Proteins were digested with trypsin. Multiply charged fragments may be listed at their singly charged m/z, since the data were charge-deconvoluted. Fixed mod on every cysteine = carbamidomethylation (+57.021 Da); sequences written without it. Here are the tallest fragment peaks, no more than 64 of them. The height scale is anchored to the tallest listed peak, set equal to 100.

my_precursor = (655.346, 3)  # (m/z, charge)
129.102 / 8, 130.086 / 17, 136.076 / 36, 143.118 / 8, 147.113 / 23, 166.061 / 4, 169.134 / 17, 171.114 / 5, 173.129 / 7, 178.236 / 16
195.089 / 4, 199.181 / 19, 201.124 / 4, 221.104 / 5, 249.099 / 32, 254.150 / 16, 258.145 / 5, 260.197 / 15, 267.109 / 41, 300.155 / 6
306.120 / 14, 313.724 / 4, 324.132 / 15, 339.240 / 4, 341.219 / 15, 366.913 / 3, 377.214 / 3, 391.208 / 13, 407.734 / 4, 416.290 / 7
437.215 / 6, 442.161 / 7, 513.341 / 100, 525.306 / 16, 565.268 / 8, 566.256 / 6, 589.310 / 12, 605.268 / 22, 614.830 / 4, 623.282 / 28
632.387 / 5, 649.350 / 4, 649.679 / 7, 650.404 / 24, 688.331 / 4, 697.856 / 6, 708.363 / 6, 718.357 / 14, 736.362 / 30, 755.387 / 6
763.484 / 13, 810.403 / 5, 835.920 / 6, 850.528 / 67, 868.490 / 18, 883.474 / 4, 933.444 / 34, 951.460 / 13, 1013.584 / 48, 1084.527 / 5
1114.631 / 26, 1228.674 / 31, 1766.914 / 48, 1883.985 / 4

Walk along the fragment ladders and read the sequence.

Charge 3+ and m/z 655.346 put the neutral mass of the precursor at 1963.016 Da.

y ladder, starting at 19.018 for water plus a proton, read from the C-terminus:
y1 147.113: +128.095 = K
y2 260.197: +113.084 = L/I
y 416.290: +156.093 = maybe R, or G + V; order not shown
y 513.341: +97.051 = P
y 650.404: +137.063 = H
y 763.484: +113.080 = L/I
y 850.528: +87.044 = S
y 1013.584: +163.056 = Y
y 1114.631: +101.047 = T
y 1228.674: +114.043 = N
Taking the last y ion from MH+ leaves 735.35 = an unread stretch

b series from the N-terminal end, starting value H+ (1.007):
b2 267.109: +266.102 = maybe E + H; order not shown
b3 324.132: +57.023 = G
b4 437.215: +113.083 = L/I
b5 566.256: +129.041 = E
b6 623.282: +57.026 = G
b7 736.362: +113.080 = L/I
b9 951.460: +215.098 = maybe N + T, or Q + S; order not shown

From these steps alone: [266.102 Da]GLEGLNTYSLHP[156.093 Da]LK. Each L may be isoleucine.

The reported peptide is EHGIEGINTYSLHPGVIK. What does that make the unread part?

The gap of 266.102 is EH, calculated 266.102.
The gap of 156.093 is GV, calculated 156.090.
Its calculated mass is 1963.016 Da, and the precursor gives 1963.016.

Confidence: 0.99
Fragment assignments:
  129.102 y(1)-H2O
  130.086 y(1)-NH3
  136.076 immonium Y
  143.118 GI-CO internal
  147.113 y(1)
  171.114 GI internal
  173.129 SL-CO internal
  195.089 HG internal
  201.124 SL internal
  249.099 b(2)-H2O
  254.150 PGV internal
  260.197 y(2)
  267.109 b(2)
  300.155 GIE internal
  306.120 b(3)-H2O
  324.132 b(3)
  391.208 HPGV internal
  416.290 y(4)
  437.215 b(4)
  513.341 y(5)
  566.256 b(5)
  605.268 b(6)-H2O
  614.830 y(11)^2
  623.282 b(6)
  649.350 prec-H2O^3
  649.679 prec-NH3^3
  650.404 y(6)
  718.357 b(7)-H2O
  736.362 b(7)
  763.484 y(7)
  850.528 y(8)
  933.444 b(9)-H2O
  951.460 b(9)
  1013.584 y(9)
  1114.631 y(10)
  1228.674 y(11)